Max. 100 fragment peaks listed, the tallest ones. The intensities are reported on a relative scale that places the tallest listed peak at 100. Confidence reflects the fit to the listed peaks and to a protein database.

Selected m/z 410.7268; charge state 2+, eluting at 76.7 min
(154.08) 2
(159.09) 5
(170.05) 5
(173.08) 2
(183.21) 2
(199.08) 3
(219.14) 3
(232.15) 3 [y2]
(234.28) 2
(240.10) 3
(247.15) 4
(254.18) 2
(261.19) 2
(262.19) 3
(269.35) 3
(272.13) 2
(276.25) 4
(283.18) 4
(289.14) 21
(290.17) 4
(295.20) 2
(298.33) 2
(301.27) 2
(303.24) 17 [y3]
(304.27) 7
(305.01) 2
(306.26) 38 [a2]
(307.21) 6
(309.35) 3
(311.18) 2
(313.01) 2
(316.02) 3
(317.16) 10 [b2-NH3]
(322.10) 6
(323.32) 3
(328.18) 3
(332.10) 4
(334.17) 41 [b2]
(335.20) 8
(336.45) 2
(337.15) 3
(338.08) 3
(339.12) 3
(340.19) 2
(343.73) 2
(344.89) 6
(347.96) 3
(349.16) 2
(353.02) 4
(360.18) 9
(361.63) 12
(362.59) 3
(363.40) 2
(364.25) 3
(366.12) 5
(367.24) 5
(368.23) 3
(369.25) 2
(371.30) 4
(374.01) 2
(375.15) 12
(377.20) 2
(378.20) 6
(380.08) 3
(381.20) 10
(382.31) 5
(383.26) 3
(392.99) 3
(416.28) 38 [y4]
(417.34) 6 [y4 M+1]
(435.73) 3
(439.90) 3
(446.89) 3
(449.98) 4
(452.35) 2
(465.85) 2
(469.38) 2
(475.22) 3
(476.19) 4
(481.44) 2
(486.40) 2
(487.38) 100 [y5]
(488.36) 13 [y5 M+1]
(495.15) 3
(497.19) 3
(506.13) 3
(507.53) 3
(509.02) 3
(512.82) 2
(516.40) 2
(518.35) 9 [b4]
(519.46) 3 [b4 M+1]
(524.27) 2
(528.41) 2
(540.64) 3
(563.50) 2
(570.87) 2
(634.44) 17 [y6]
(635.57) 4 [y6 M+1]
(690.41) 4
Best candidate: WFALAGR (confidence 0.99)
Modifications: none | Chemical formula: C40H57N11O8 | Theoretical neutral mass: 819.4392 Da | Cleavages seen: 5 of 6 | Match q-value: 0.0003

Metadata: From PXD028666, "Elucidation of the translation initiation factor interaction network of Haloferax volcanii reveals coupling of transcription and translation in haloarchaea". Organism(s): Haloferax volcanii. The study maps the protein-protein interaction network of archaeal translation initiation factors and RNA polymerase subunits in Haloferax volcanii. N-terminally His6-tagged baits were overproduced in deletion or wild-type strains, affinity isolated under high salt, and co-isolated proteins identified by LC-MS/MS, with DHFR-overproducing and empty-vector strains as negative controls, in three biological replicates. Recorded for this sample: material: cytoplasmic extract, nickel affinity eluate; extract: His6-tag co-affinity isolation, tryptic digest. The protein sample was treated with trypsin for digestion. Fragmentation by CID; spectra measured on LTQ Orbitrap Velos. Fragment masses are of low resolution, good to about 0.5 m/z.